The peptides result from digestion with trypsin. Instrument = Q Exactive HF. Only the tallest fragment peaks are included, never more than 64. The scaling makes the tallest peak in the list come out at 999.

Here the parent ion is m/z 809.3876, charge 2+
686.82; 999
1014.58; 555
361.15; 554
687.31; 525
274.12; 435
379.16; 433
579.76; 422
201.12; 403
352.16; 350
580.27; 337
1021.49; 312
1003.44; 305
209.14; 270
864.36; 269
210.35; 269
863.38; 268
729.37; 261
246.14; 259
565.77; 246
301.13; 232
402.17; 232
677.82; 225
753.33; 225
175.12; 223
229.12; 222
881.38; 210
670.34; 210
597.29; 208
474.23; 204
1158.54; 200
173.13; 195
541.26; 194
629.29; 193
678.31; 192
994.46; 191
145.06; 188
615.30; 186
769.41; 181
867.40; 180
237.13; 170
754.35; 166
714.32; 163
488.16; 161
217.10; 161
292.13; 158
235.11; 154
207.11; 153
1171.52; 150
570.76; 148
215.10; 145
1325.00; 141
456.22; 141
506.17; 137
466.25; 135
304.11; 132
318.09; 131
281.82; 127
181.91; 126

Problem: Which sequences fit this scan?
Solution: GSFSIQHTYHVDIN
Reliability: 99%
Also possible: none close

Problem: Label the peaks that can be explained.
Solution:
b2	145.06
y2-NH3	229.12
y2	246.14
b3-H2O	274.12
b3	292.13
internal HVD	352.16
b4-H2O	361.15
b4	379.16
internal HTY	402.17
b5-H2O	474.23
b10-H2O²⁺	570.76
b10²⁺	579.76
y5-NH3	580.27
y5	597.29
b11²⁺	629.29
b12-H2O²⁺	677.82
b12-NH3²⁺	678.31
b12²⁺	686.82
b9	1021.49
b10	1158.54

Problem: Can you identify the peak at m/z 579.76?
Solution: m/z 579.76 is labelled b10²⁺, which refers to the first 10 residues (GSFSIQHTYH), charge 2+.

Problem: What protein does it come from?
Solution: Semenogelin-2 (SEMG2, Q02383), residues 61 to 74.

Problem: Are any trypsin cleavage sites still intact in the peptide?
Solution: No, none.

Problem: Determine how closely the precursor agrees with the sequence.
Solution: With a calculated m/z of 809.3864, the error comes to +1.4 ppm.